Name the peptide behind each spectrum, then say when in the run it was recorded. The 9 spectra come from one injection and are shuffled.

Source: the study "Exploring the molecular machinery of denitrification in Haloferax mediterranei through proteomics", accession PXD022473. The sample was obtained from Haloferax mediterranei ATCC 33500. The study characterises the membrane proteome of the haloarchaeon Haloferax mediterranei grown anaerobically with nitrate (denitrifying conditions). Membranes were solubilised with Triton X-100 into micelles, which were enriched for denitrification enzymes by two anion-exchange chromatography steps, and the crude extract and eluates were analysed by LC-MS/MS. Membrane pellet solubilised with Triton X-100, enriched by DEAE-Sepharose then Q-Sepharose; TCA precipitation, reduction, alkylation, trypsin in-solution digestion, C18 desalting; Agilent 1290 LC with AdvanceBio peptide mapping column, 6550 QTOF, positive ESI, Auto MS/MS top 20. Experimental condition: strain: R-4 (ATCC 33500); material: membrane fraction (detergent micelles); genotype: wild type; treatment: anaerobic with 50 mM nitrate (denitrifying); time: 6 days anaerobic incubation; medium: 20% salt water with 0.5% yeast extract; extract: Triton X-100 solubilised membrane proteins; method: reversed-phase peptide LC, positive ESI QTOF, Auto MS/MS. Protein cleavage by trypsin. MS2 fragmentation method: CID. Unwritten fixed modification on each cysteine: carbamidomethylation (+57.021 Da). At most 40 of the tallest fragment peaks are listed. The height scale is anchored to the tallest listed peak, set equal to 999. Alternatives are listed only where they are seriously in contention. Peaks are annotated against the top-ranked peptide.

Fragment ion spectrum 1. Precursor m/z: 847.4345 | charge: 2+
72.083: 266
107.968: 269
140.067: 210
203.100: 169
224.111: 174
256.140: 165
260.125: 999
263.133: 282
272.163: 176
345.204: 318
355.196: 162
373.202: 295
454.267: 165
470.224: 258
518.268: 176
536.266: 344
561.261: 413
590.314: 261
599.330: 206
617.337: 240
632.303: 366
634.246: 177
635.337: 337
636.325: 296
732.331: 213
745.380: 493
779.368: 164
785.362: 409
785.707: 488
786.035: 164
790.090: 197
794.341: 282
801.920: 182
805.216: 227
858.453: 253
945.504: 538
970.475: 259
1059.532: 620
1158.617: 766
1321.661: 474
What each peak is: 561.261 [y5+], 632.303 [y6+ +A], 745.380 [y7+ +L], 858.453 [y8+ +L], 945.504 [y9+ +S], 1059.532 [y10+ +N], 1158.617 [y11+ +V], 1321.661 [y12+ +Y], 203.100 [b2+ +TT], 260.125 [b3+ +G], 373.202 [b4+ +L], 536.266 [b5+ +Y], 635.337 [b6+ +V], 355.196 [b4-H2O+], 518.268 [b5-H2O+], 617.337 [b6-H2O+], 72.083 [imm(V)]
Suggested sequence: TTGLYVNSLLAGEEAR [fairly confident, 90%]
tR = 74.6 min

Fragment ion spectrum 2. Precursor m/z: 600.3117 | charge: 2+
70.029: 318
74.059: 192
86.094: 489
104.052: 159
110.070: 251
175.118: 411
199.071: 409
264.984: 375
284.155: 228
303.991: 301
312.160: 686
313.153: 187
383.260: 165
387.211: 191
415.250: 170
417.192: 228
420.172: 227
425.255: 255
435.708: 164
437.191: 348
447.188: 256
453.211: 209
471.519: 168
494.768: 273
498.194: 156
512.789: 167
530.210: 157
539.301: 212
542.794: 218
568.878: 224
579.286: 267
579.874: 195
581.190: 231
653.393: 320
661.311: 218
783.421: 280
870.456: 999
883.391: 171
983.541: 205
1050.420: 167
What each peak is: 175.118 [y1+ +R], 425.255 [y3+ +IH], 539.301 [y4+ +N], 783.421 [y6+ +ML], 870.456 [y7+ +S], 983.541 [y8+ +L], 542.794 [y9++ +T], 417.192 [b4+], 661.311 [b6+ +ML], 199.071 [b2-H2O+], 312.160 [b3-H2O+], 74.059 [imm(T)], 86.094 [imm(L/I)], 104.052 [imm(M)], 110.070 [imm(H)]
Suggested sequence: DTLSMLNIHR [confident, 99%]
tR = 58.2 min

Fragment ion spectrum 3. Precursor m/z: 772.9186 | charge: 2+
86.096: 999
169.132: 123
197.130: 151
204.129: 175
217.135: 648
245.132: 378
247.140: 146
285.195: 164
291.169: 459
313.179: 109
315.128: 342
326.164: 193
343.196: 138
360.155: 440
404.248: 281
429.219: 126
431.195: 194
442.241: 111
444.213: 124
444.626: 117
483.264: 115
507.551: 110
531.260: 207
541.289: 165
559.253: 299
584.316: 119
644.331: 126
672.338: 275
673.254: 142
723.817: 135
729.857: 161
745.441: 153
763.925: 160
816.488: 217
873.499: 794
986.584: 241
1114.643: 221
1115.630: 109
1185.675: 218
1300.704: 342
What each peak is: 291.169 [y3+ +SGK], 404.248 [y4+ +L], 745.441 [y7+ +EIV], 816.488 [y8+ +A], 873.499 [y9+ +G], 986.584 [y10+ +L], 1114.643 [y12+ +GA], 1185.675 [y13+ +A], 1300.704 [y14+ +D], 245.132 [b2+ +IM], 360.155 [b3+ +D], 431.195 [b4+ +A], 559.253 [b6+ +GA], 672.338 [b7+ +L], 217.135 [a2+], 531.260 [a6+], 763.925 [precursor-H2O++], 315.128 [DAGA internal], 86.096 [imm(L/I)]
Suggested sequence: IMDAGALGAEIVLSGK [confident, 99%]
tR = 83.6 min

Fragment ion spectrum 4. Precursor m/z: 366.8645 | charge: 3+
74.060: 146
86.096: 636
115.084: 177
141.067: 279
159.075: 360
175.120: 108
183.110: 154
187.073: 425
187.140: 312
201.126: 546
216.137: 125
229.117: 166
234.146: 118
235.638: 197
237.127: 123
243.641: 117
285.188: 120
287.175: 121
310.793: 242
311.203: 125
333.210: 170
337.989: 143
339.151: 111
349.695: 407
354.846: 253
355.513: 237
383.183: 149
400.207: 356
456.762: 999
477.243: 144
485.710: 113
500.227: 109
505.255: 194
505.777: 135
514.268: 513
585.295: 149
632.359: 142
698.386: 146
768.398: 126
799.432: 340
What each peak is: 74.060 [y1++ +K], 234.146 [y2+ +S], 333.210 [y3+ +V], 235.638 [y4++ +H], 585.295 [y5+ +D], 698.386 [y6+ +L], 349.695 [y6++], 799.432 [y7+ +T], 456.762 [y8++ +L], 514.268 [y9++ +D], 187.073 [b2+ +AD], 216.137 [y2-H2O+], 159.075 [a2+], 229.117 [DL internal], 86.096 [imm(L/I)]
Suggested sequence: ADLTLDHVSK [confident, 99%]
tR = 33.7 min

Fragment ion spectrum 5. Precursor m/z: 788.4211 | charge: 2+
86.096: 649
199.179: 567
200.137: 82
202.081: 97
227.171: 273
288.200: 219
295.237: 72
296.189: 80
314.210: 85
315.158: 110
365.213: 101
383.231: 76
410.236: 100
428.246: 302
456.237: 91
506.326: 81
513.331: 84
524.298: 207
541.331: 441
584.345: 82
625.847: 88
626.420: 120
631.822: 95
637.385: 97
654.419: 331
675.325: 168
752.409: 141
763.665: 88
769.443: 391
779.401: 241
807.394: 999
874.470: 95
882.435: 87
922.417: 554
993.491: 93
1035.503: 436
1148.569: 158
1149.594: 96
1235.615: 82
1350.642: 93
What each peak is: 288.200 [y2+ +LR], 807.394 [y7+], 922.417 [y8+ +D], 1035.503 [y9+ +L], 1148.569 [y10+ +L], 631.822 [y11++ +N], 675.325 [y12++ +S], 227.171 [b2+ +LL], 314.210 [b3+ +S], 428.246 [b4+ +N], 541.331 [b5+ +L], 654.419 [b6+ +L], 769.443 [b7+ +D], 410.236 [b4-H2O+], 524.298 [b5-NH3+], 637.385 [b6-NH3+], 752.409 [b7-NH3+], 199.179 [a2+], 626.420 [a6+], 779.401 [precursor-H2O++], 202.081 [SN internal], 86.096 [imm(L/I)]
Suggested sequence: LLSNLLDPGSYDLR [confident, 99%]
tR = 90.4 min

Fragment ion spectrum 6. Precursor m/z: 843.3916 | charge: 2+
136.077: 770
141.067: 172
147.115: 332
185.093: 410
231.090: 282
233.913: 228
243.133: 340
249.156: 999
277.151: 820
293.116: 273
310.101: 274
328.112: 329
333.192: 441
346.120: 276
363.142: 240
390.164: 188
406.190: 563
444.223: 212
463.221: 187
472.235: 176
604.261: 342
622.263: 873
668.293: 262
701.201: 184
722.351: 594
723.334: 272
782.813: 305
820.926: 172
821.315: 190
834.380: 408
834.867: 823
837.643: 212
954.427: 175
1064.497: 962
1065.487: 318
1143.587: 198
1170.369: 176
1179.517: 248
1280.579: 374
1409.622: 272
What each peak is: 147.115 [y1+ +K], 333.192 [y2+ +W], 722.351 [y5+ +PYE], 1064.497 [y9+], 1179.517 [y10+ +D], 1280.579 [y11+ +T], 1409.622 [y12+ +E], 277.151 [b2+ +LY], 406.190 [b3+ +E], 622.263 [b5+ +TD], 444.223 [y3-H2O+], 604.261 [b5-H2O+], 249.156 [a2+], 834.380 [precursor-H2O++], 834.867 [precursor-NH3++], 185.093 [PS internal], 390.164 [PYE internal], 136.077 [imm(Y)]
Suggested sequence: LYETDPSGTPYEWK [fairly confident, 90%]
tR = 56.3 min

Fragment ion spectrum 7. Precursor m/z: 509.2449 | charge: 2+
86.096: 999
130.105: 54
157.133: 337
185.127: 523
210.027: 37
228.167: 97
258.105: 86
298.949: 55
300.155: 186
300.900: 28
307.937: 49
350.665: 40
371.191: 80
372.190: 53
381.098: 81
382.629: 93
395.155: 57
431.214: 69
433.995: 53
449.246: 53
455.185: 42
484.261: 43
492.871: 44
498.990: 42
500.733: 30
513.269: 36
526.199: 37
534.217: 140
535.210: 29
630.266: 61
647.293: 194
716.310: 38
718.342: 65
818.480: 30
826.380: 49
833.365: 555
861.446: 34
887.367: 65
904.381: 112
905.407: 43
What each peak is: 534.217 [y4+], 647.293 [y5+ +L], 718.342 [y6+ +A], 833.365 [y7+ +D], 185.127 [b2+ +IA], 300.155 [b3+ +D], 371.191 [b4+ +A], 630.266 [y5-NH3+], 350.665 [y6-H2O++], 887.367 [y8-NH3+], 157.133 [a2+], 500.733 [precursor-NH3++], 86.096 [imm(L/I)]
Suggested sequence: IADALEDRD [confident, 98%]
tR = 27.2 min

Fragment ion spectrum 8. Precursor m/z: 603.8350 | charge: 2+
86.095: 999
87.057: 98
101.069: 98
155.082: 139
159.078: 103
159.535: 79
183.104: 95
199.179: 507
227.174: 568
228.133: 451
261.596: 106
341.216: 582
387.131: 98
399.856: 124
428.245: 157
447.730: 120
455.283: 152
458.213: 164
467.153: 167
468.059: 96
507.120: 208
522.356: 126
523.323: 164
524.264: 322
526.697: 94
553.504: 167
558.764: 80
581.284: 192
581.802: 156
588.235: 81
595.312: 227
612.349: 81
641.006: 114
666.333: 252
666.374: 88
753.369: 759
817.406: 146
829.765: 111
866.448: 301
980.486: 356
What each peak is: 524.264 [y3+ +YWR], 666.333 [y5+ +AA], 753.369 [y6+ +S], 866.448 [y7+ +I], 980.486 [y8+ +N], 227.174 [b2+ +LL], 341.216 [b3+ +N], 523.323 [b5-H2O+], 666.374 [b7-NH3+], 199.179 [a2+], 595.312 [precursor-NH3++], 228.133 [LN internal], 428.245 [LNIS internal], 86.095 [imm(L/I)]
Suggested sequence: LLNISAAYWR [confident, 99%]
tR = 77.3 min

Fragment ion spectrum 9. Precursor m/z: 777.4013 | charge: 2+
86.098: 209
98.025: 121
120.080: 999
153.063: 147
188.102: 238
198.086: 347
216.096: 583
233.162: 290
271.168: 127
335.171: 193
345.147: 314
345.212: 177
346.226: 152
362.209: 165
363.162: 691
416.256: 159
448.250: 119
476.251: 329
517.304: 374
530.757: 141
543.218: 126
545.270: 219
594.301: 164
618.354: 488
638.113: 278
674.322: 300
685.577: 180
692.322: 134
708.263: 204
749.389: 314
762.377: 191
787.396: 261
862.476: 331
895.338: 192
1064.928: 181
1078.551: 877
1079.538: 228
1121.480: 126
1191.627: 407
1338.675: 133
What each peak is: 416.256 [y4+], 517.304 [y5+ +T], 618.354 [y6+ +T], 749.389 [y7+ +M], 862.476 [y8+ +I], 1078.551 [y10+ +SE], 1191.627 [y11+ +I], 1338.675 [y12+ +F], 216.096 [b2+ +NT], 363.162 [b3+ +F], 476.251 [b4+ +I], 692.322 [b6+ +SE], 198.086 [b2-H2O+], 345.147 [b3-H2O+], 545.270 [b5-H2O+], 674.322 [b6-H2O+], 787.396 [b7-H2O+], 188.102 [a2+], 335.171 [a3+], 448.250 [a4+], 86.098 [imm(L/I)], 120.080 [imm(F)]
Suggested sequence: NTFISEIMTTAGLR [confident, 99%]
tR = 104.7 min